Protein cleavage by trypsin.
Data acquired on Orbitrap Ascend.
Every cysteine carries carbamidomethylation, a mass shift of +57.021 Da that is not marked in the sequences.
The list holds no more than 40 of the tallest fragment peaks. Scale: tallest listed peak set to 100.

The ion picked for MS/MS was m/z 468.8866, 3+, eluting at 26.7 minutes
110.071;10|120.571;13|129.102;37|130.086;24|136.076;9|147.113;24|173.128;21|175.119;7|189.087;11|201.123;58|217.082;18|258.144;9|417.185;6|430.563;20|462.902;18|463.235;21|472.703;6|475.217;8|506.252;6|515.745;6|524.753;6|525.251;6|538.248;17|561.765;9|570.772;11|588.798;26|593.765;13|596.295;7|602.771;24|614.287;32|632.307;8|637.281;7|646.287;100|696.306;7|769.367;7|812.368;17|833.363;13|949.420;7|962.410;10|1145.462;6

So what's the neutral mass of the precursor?
Neutral mass = 3 × (m/z − 1.00728) = 1403.638 Da.

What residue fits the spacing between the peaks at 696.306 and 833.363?
The two peaks differ by 137.057; this matches histidine (H), residue mass 137.059.

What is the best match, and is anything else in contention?
LSELEHM(+15.99)CLEK
P(correct): 99%

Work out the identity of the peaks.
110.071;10 imm H|120.571;13 unassigned|129.102;37 y1-H2O|130.086;24 y1-NH3|136.076;9 unassigned|147.113;24 y1|173.128;21 a2|175.119;7 unassigned|189.087;11 int. SE-CO|201.123;58 b2|217.082;18 int. SE|258.144;9 y2-H2O|417.185;6 y6(2+)|430.563;20 unassigned|462.902;18 unassigned|463.235;21 unassigned|472.703;6 y7-H2O(2+)|475.217;8 unassigned|506.252;6 y8-CH4SO(2+)|515.745;6 unassigned|524.753;6 unassigned|525.251;6 unassigned|538.248;17 y8(2+)|561.765;9 unassigned|570.772;11 y9-CH4SO(2+)|588.798;26 unassigned|593.765;13 y9-H2O(2+)|596.295;7 unassigned|602.771;24 y9(2+)|614.287;32 y10-CH4SO(2+)|632.307;8 y5-CH4SO|637.281;7 y10-H2O(2+)|646.287;100 y10(2+)|696.306;7 y5|769.367;7 y6-CH4SO|812.368;17 unassigned|833.363;13 y6|949.420;7 unassigned|962.410;10 y7|1145.462;6 unassigned

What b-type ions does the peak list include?
b2.